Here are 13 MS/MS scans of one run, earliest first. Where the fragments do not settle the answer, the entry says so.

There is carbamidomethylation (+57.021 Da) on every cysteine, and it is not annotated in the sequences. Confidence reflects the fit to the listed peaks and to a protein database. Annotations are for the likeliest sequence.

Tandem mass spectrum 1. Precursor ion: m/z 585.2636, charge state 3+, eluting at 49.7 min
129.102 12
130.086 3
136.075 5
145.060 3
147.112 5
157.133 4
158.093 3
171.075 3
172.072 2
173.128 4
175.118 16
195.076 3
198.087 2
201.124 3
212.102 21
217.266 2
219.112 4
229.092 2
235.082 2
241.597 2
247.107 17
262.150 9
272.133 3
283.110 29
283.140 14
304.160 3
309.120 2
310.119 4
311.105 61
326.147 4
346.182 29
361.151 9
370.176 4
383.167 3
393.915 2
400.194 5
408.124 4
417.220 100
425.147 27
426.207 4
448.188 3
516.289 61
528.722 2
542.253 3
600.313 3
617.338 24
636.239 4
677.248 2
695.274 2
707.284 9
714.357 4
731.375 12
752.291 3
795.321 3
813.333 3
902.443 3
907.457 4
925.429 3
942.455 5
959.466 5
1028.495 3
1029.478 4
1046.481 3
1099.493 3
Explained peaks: y1 at 175.118 | y3 at 346.182 | y4 at 417.220 | y5 at 516.289 | y6 at 617.338 | y7 at 731.375 | y9 at 902.443 | y10 at 959.466 | y11 at 1046.481 | b2 at 311.105 | b3 at 425.147 | b5 at 636.239 | b6 at 707.284 | y1-NH3 at 158.093 | y2-NH3 at 272.133 | y4-NH3 at 400.194 | y6-NH3 at 600.313 | y7-NH3 at 714.357 | y11-H2O at 1028.495 | y11-NH3 at 1029.478 | b2-CH4SO at 247.107 | b3-CH4SO at 361.151 | b3-NH3 at 408.124 | a2 at 283.110 | int SG at 145.060 | int GN at 172.072 | int TV-CO at 173.128 | int TV at 201.124 | int NP at 212.102 | int NN at 229.092 | int PNA at 283.140 | int NPN at 326.147 | imm Y at 136.075
First choice: M(+15.99)YNPNASGGNNTVAGNR isolated at M+1, probability 99%
Calculated monoisotopic mass: 1751.7645 Da
Share of listed intensity explained: 81%

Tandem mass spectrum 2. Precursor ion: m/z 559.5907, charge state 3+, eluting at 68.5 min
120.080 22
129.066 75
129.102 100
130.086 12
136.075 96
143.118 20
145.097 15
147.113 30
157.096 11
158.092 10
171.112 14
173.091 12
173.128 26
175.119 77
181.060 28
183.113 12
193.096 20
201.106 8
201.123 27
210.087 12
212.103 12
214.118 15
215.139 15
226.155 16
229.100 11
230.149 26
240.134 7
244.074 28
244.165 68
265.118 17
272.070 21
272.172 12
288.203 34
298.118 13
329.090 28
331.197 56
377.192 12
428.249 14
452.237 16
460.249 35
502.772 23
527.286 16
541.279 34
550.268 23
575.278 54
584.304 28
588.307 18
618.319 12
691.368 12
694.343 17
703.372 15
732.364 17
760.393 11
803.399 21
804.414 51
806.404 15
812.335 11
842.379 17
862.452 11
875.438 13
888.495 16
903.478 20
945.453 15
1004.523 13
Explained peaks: y1 at 175.119 | y4 at 460.249 | y5 at 575.278 | y6 at 703.372 | y7 at 804.414 | y8 at 903.478 | y9 at 1004.523 | y9^2+ at 502.772 | y10^2+ at 584.304 | y12^2+ at 694.343 | y1-NH3 at 158.092 | b2-H2O at 272.070 | b3-H2O at 329.090 | imm Y at 136.075
First choice: ECGYYTVTKN(+0.98)GVER, probability 99%
Calculated monoisotopic mass: 1675.7512 Da
Share of listed intensity explained: 31%

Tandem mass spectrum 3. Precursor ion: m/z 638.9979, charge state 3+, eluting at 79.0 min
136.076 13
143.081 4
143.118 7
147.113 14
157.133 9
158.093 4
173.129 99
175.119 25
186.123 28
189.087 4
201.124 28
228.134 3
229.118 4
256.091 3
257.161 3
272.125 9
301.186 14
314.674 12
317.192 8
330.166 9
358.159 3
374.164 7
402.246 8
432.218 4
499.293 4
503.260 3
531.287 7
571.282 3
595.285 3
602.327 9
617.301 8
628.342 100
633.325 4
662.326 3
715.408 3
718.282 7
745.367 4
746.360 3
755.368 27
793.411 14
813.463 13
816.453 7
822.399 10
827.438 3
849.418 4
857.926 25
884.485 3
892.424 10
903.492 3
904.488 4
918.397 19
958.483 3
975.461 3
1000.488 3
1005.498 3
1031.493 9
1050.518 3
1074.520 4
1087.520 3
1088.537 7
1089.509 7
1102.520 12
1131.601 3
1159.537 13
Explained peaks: y1 at 175.119 | y3 at 402.246 | y4 at 531.287 | y5 at 628.342 | y5^2+ at 314.674 | y7 at 813.463 | y8 at 884.485 | y9^2+ at 499.293 | y14^2+ at 793.411 | y15^2+ at 857.926 | b2 at 201.124 | b3 at 330.166 | b8 at 918.397 | b9 at 1031.493 | b10 at 1102.520 | b11 at 1159.537 | y1-NH3 at 158.093 | y15-NH3^2+ at 849.418 | a2 at 173.129 | a10 at 1074.520 | precursor-NH3^3+ at 633.325 | int GK at 186.123 | int NI at 228.134 | int DL at 229.118 | int AGK at 257.161 | int D(+14.02)DL at 358.159
First choice: SIEMGRD(+14.02)DLAGKPENIR, probability 35%; alternatively SIEMGRDD(+14.02)LAGKPENIR, probability 35%; alternatively SIEMGR(+14.02)DDLAGKPENIR, probability 15%

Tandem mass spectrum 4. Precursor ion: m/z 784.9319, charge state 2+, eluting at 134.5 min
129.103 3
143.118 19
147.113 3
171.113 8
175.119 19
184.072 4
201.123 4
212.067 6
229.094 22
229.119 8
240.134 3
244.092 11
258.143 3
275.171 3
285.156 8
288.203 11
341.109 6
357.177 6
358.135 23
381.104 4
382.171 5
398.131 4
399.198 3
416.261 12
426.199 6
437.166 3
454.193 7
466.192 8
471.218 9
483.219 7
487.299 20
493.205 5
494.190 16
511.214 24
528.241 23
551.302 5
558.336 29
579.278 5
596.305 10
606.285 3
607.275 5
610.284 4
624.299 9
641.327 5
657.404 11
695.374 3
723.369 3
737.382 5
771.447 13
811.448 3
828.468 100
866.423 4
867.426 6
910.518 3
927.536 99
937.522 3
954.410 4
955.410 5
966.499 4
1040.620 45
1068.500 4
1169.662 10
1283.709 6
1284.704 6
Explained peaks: none made
First choice: no confident match

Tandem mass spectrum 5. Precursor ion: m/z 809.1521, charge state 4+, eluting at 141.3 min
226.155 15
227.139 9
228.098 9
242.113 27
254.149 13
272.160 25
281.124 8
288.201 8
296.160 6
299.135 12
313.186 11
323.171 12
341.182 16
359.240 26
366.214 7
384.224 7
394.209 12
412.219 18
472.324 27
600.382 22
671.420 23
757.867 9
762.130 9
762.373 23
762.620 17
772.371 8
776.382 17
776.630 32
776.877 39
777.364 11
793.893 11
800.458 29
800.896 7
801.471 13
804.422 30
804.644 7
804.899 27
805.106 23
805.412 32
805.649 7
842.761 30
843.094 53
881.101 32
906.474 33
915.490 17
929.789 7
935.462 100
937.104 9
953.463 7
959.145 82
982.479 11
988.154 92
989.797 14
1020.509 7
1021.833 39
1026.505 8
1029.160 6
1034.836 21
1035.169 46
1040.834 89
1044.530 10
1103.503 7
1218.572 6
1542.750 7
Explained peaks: y2 at 288.201 | y3 at 359.240 | y4 at 472.324 | y5 at 600.382 | y6 at 671.420 | b3 at 272.160 | b3-H2O at 254.149 | b4-H2O at 341.182 | b5-H2O at 412.219 | precursor-NH3^4+ at 804.644 | precursor-NH3^4+ 13C at 804.899
First choice: LGTSAYDDINRVELRPN(+0.98)WTEDDAQIAIR isolated at M+1, probability 30%; alternatively LGTSAYDDIN(+0.98)RVELRPNWTEDDAQIAIR isolated at M+1, probability 25%

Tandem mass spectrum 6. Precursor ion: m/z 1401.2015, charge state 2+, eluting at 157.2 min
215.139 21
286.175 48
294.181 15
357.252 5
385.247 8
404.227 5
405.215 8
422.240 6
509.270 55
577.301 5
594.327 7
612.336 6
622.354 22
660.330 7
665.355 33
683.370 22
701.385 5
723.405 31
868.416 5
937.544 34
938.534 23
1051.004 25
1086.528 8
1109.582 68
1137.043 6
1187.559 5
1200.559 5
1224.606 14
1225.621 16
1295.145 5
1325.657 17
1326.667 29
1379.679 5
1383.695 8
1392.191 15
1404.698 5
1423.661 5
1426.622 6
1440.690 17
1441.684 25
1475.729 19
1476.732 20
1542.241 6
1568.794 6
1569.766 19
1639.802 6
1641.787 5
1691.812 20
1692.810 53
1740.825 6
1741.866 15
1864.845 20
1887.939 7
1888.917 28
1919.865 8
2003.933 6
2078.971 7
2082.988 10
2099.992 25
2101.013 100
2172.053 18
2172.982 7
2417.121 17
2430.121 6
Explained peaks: y2 at 294.181 | y3 at 422.240 | y4 at 509.270 | y5 at 622.354 | y6 at 723.405 | y8 at 937.544 | y10 at 1109.582 | y11 at 1224.606 | y12 at 1325.657 | y13 at 1440.690 | y14 at 1568.794 | y15 at 1639.802 | y17 at 1887.939 | y19 at 2099.992 | b2 at 215.139 | b3 at 286.175 | b4 at 385.247 | b8 at 701.385 | b15 at 1475.729 | b17 at 1691.812 | y3-H2O at 404.227 | y3-NH3 at 405.215 | y13-NH3 at 1423.661 | y19-NH3 at 2082.988 | b7-H2O at 612.336 | b8-H2O at 683.370 | a4 at 357.252 | precursor-NH3^2+ at 1392.191 | int PDFTAK at 660.330 | y12 13C at 1326.667 | y13 13C at 1441.684 | b15 13C at 1476.732 | b17 13C at 1692.810
First choice: TLAVGSTAPDFTAKDTN(+0.98)GDTITLSQFK isolated at M+1, probability 90%
Calculated monoisotopic mass: 2799.3814 Da
Share of listed intensity explained: 60%

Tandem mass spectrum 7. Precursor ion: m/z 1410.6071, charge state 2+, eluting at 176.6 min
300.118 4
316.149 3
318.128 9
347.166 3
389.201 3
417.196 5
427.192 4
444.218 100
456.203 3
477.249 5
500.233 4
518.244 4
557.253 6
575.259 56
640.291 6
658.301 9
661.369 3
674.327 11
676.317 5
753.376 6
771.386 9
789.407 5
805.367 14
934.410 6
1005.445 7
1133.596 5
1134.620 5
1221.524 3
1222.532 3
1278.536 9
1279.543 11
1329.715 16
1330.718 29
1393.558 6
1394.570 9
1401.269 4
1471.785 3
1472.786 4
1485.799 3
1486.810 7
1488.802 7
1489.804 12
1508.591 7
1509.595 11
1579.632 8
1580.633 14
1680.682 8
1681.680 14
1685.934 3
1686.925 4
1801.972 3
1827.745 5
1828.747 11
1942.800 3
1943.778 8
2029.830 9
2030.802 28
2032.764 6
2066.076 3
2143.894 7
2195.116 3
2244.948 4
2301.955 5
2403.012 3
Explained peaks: y3 at 347.166 | y4 at 444.218 | y6 at 674.327 | b3 at 318.128 | b4 at 417.196 | b5 at 518.244 | b6 at 575.259 | b7 at 676.317 | y4-NH3 at 427.192 | b3-H2O at 300.118 | b5-H2O at 500.233 | b6-H2O at 557.253 | b7-H2O at 658.301 | b8-H2O at 771.386 | a4 at 389.201 | int TDV at 316.149
First choice: TTDVTGTISDFTADDGSDAEM(+15.99)VMPGDR, probability 90%
Calculated monoisotopic mass: 2819.1749 Da
Share of listed intensity explained: 40%

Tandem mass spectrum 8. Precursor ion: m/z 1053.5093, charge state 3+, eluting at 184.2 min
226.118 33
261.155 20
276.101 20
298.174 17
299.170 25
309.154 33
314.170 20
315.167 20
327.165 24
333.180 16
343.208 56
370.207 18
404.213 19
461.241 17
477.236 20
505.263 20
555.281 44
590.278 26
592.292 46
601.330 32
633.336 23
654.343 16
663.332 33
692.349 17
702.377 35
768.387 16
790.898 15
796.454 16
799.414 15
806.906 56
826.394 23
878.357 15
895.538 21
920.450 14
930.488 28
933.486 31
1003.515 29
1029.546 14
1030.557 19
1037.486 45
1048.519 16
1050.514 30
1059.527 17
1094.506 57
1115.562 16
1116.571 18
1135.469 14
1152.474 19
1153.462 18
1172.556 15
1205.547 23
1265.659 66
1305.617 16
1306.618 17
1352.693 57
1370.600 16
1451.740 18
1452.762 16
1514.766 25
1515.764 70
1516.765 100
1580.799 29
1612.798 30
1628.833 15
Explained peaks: y2 at 261.155 | y11 at 1265.659 | y11^2+ at 633.336 | y12 at 1352.693 | y14 at 1580.799 | y14^2+ at 790.898 | y18^2+ at 1003.515 | b3 at 276.101 | b11 at 1153.462 | y19-NH3^2+ at 1059.527
First choice: M(+15.99)GADNGMLAFEPQTVQ(+0.98)VSPGDTVHWVINK, probability 55%; alternatively MGADNGM(+15.99)LAFEPQTVQ(+0.98)VSPGDTVHWVINK, probability 25%; alternatively M(+15.99)GADNGMLAFEPQTVQVSPGDTVHWVINK isolated at M+1, probability 5%

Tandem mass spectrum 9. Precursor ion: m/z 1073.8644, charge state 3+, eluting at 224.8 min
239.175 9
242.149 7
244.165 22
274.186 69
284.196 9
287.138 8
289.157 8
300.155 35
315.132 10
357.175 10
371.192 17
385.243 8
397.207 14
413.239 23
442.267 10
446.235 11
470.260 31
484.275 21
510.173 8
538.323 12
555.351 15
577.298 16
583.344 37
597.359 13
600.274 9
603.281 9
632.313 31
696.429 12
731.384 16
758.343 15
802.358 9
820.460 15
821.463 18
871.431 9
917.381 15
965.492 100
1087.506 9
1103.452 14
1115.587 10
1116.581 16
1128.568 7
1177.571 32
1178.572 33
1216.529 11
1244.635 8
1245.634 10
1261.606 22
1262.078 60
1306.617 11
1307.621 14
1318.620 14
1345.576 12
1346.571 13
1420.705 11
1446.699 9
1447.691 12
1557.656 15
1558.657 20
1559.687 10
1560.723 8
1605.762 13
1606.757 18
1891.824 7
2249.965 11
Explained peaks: y2 at 274.186 | y4 at 446.235 | y5 at 632.313 | y6 at 731.384 | y8 at 965.492 | y10 at 1177.571 | y11 at 1306.617 | y14 at 1605.762 | b3 at 284.196 | b5 at 470.260 | b6 at 583.344 | b7 at 696.429 | a5 at 442.267 | a6 at 555.351 | int ALG at 242.149 | int LGE at 300.155 | int ALGE at 371.192 | int PALD at 397.207 | int LGEI at 413.239 | y10 13C at 1178.572 | y11 13C at 1307.621 | y14 13C at 1606.757
First choice: VALGEIIPALDFEEDGEIEPDPHVWGDVR isolated at M+2, probability 90%
Calculated monoisotopic mass: 3216.5615 Da
Share of listed intensity explained: 50%

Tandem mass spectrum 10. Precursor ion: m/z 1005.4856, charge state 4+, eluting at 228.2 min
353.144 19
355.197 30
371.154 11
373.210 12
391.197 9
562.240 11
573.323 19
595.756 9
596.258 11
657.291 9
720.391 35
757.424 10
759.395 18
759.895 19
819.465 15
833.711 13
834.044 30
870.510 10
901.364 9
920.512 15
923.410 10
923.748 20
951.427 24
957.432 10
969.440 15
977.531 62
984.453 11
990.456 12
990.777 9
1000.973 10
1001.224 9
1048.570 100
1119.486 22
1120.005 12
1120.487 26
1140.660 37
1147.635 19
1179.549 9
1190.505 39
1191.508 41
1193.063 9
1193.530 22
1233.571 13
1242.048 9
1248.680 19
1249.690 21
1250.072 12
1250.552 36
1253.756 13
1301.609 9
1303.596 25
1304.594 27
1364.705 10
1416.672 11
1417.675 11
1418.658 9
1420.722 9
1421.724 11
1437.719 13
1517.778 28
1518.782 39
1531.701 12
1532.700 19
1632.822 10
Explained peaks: y3 at 373.210 | y5 at 573.323 | y6 at 720.391 | y7 at 819.465 | y8 at 920.512 | y9 at 977.531 | y10 at 1048.570 | y11 at 1147.635 | y12 at 1248.680 | y14 at 1420.722 | y15 at 1517.778 | y15^2+ at 759.395 | y16 at 1632.822 | y21^2+ at 1179.549 | b6 at 657.291 | b8 at 901.364 | b10 at 1119.486 | b11 at 1190.505 | b11^2+ at 595.756 | b12 at 1303.596 | b13 at 1416.672 | b14 at 1531.701 | b17^2+ at 969.440 | b20^2+ at 1193.063 | b21^2+ at 1250.552 | b21^3+ at 834.044 | b24^3+ at 923.748 | b25^3+ at 957.432 | b26^3+ at 990.456 | y3-H2O at 355.197 | b21-NH3^2+ at 1242.048 | int PGDT at 371.154 | b11^2+ 13C at 596.258 | y15^2+ 13C at 759.895 | b10 13C at 1120.487 | b11 13C at 1191.508 | y12 13C at 1249.690 | b12 13C at 1304.594 | b13 13C at 1417.675 | y14 13C at 1421.724 | y15 13C at 1518.782 | b14 13C at 1532.700
First choice: DVGFTHEDFAALLDKYDYHFN(+0.98)PGDTVAGTVFSIEPK isolated at M+2, probability 55%; alternatively DVGFTHEDFAALLDKYDYHFNPGDTVAGTVFSIEPK isolated at M+3, probability 35%

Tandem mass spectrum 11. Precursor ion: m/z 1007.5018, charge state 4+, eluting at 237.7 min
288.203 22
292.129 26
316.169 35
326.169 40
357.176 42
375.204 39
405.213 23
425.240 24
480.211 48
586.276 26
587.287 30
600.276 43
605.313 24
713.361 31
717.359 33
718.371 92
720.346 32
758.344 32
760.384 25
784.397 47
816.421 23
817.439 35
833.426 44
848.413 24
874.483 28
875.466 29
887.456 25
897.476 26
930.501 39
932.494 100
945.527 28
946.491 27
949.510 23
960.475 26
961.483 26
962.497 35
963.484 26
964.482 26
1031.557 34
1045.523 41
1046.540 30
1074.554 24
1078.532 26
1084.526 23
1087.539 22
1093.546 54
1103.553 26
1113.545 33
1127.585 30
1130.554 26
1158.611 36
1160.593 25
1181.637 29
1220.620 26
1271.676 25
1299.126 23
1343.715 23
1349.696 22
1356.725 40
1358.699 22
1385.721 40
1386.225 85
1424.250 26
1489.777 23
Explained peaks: y3 at 375.204 | y5 at 605.313 | y6 at 720.346 | y7 at 833.426 | y8 at 932.494 | y9 at 1031.557 | y12 at 1356.725 | y19^2+ at 1103.553 | y26^3+ at 964.482 | b3 at 316.169 | b9 at 962.497 | b10-H2O at 1045.523 | int PDL at 326.169 | int PDLV at 425.240
First choice: LAMIGYDVVTAADGEEALDTFRDSQPDLVVLDVMMPK isolated at M+2, probability 85%
Calculated monoisotopic mass: 4023.9519 Da
Share of listed intensity explained: 25%

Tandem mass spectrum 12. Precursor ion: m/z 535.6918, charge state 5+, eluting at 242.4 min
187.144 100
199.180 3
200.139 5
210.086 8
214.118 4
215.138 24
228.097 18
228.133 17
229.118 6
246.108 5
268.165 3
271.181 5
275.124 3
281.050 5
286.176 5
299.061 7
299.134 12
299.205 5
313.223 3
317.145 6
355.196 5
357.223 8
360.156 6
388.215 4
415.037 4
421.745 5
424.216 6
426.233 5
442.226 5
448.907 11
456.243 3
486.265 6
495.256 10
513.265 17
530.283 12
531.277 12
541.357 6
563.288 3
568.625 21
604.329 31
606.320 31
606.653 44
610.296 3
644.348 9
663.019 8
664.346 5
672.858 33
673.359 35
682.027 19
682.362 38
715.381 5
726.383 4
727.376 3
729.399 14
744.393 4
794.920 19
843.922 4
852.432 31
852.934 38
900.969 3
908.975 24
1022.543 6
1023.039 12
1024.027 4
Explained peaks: y4 at 541.357 | y4^2+ at 271.181 | y6^2+ at 357.223 | y7^2+ at 421.745 | y8^2+ at 486.265 | y10^2+ at 604.329 | y11^2+ at 672.858 | y11^3+ at 448.907 | y12^2+ at 729.399 | y13^2+ at 794.920 | y13^3+ at 530.283 | y14^2+ at 852.432 | y14^3+ at 568.625 | y15^2+ at 908.975 | y15^3+ at 606.320 | y17^3+ at 663.019 | y18^2+ at 1022.543 | y18^3+ at 682.027 | b2 at 215.138 | b3 at 286.176 | b6 at 531.277 | b9 at 744.393 | y11-NH3^2+ at 664.346 | y14-NH3^2+ at 843.922 | b3-H2O at 268.165 | b4-H2O at 355.196 | b5-H2O at 442.226 | b6-H2O at 513.265 | a2 at 187.144 | int VGG at 214.118 | int ASS-H2O at 228.097 | int AVG at 228.133 | int LD at 229.118 | int ASS at 246.108 | int HH at 275.124 | int ASSA at 317.145 | int LDM at 360.156 | y15^3+ 13C at 606.653 | y11^2+ 13C at 673.359 | y18^3+ 13C at 682.362 | y14^2+ 13C at 852.934 | y18^2+ 13C at 1023.039
First choice: TLASSAVGGILDMIHHVEQ(+0.98)TAPLRR isolated at M+1, probability 90%
Calculated monoisotopic mass: 2672.4068 Da
Share of listed intensity explained: 86%

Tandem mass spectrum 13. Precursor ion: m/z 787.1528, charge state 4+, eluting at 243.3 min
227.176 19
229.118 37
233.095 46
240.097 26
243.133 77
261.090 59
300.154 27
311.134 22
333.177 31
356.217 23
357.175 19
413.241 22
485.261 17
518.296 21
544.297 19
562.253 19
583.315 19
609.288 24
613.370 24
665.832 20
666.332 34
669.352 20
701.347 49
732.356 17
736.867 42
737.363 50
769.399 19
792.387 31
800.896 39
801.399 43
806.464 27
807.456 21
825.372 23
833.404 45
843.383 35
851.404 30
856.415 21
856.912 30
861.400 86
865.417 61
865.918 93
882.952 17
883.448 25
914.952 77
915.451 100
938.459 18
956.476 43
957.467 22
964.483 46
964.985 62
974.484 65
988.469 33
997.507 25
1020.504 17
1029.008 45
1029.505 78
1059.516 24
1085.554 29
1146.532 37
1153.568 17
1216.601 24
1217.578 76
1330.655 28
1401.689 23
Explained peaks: y3 at 333.177 | y5 at 518.296 | y7 at 851.404 | y8 at 988.469 | y10 at 1146.532 | y11 at 1217.578 | y11^2+ at 609.288 | y12 at 1330.655 | y12^2+ at 665.832 | y13 at 1401.689 | y13^2+ at 701.347 | y14^2+ at 736.867 | y15^2+ at 800.896 | y16^2+ at 865.417 | y17^2+ at 914.952 | y18^2+ at 964.483 | y19^2+ at 1029.008 | y20^2+ at 1085.554 | b2 at 261.090 | b5 at 562.253 | b7 at 732.356 | b8 at 861.400 | b9 at 974.484 | b11 at 1216.601 | y7-H2O at 833.404 | y11-CH4SO at 1153.568 | y13-CH4SO^2+ at 669.352 | y15-NH3^2+ at 792.387 | y16-H2O^2+ at 856.415 | y16-NH3^2+ at 856.912 | y17-CH4SO^2+ at 882.952 | b8-H2O at 843.383 | b9-H2O at 956.476 | a2 at 233.095 | int II at 227.176 | int EV at 229.118 | int LE at 243.133 | int GLE at 300.154 | int LEI at 356.217 | int VEQ at 357.175 | int LGLE at 413.241 | int EIIE at 485.261 | y12^2+ 13C at 666.332 | y14^2+ 13C at 737.363 | y15^2+ 13C at 801.399 | y16^2+ 13C at 865.918 | y17-CH4SO^2+ 13C at 883.448 | y17^2+ 13C at 915.451 | y18^2+ 13C at 964.985 | y19^2+ 13C at 1029.505
First choice: MESTLGLEIIEVVEQAAIASAHWM(+15.99)GKGEK isolated at M+2, probability 98%
Calculated monoisotopic mass: 3142.5679 Da
Share of listed intensity explained: 87%

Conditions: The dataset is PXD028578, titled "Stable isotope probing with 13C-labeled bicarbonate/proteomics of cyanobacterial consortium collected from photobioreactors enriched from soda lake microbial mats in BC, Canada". For digestion, trypsin was used. The spectra come from Q Exactive, and fragmentation was by HCD.